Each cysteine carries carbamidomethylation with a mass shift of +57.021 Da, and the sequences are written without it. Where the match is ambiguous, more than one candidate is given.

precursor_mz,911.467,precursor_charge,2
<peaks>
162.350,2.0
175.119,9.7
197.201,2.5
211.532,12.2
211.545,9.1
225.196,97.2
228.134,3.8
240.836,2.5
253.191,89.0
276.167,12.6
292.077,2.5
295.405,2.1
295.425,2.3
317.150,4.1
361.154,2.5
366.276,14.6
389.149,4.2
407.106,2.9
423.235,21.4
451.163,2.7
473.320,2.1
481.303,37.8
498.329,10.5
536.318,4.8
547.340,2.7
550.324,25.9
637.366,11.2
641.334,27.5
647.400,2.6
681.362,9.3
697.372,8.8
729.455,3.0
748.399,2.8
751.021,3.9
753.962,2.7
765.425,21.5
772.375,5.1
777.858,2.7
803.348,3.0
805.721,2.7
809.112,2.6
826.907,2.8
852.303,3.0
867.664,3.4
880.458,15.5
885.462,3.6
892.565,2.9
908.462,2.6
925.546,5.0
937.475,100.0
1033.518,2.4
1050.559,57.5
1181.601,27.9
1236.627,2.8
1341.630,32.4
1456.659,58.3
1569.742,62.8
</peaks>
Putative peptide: (+26)-LLLDCMLGDQTLFTR (85%)
Mods: an acetaldehyde adduct on the N-terminus | Theoretical neutral mass: 1820.9165 Da | Cleavages seen: 13 of 14 | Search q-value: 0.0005 | Protein match: Glucose-6-phosphate 1-dehydrogenase (zwf, P73411) | Species: Synechocystis sp.
Matched peaks:
<peaks>
162.350,2.0 = ?
175.119,9.7 = y1
197.201,2.5 = ?
211.532,12.2 = ?
211.545,9.1 = ?
225.196,97.2 = a2
228.134,3.8 = ?
240.836,2.5 = ?
253.191,89.0 = b2
276.167,12.6 = y2
292.077,2.5 = int. CM
295.405,2.1 = ?
295.425,2.3 = ?
317.150,4.1 = ?
361.154,2.5 = ?
366.276,14.6 = b3
389.149,4.2 = int. LDC
407.106,2.9 = int. DCM
423.235,21.4 = y3
451.163,2.7 = ?
473.320,2.1 = ?
481.303,37.8 = b4
498.329,10.5 = ?
536.318,4.8 = y4
547.340,2.7 = ?
550.324,25.9 = ?
637.366,11.2 = y5
641.334,27.5 = b5
647.400,2.6 = ?
681.362,9.3 = ?
697.372,8.8 = ?
729.455,3.0 = ?
748.399,2.8 = y6-NH3
751.021,3.9 = ?
753.962,2.7 = ?
765.425,21.5 = y6
772.375,5.1 = b6
777.858,2.7 = ?
803.348,3.0 = ?
805.721,2.7 = ?
809.112,2.6 = ?
826.907,2.8 = ?
852.303,3.0 = ?
867.664,3.4 = ?
880.458,15.5 = y7
885.462,3.6 = b7
892.565,2.9 = ?
908.462,2.6 = ?
925.546,5.0 = ?
937.475,100.0 = y8
1033.518,2.4 = ?
1050.559,57.5 = y9
1181.601,27.9 = y10
1236.627,2.8 = ?
1341.630,32.4 = y11
1456.659,58.3 = y12
1569.742,62.8 = y13
</peaks>

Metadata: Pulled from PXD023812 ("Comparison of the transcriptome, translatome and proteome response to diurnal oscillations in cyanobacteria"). Sampled organism(s): Synechocystis sp. PCC 6803 substr. GT-I. The digest was prepared with trypsin. Recorded with HCD fragmentation (instrument: Q Exactive HF).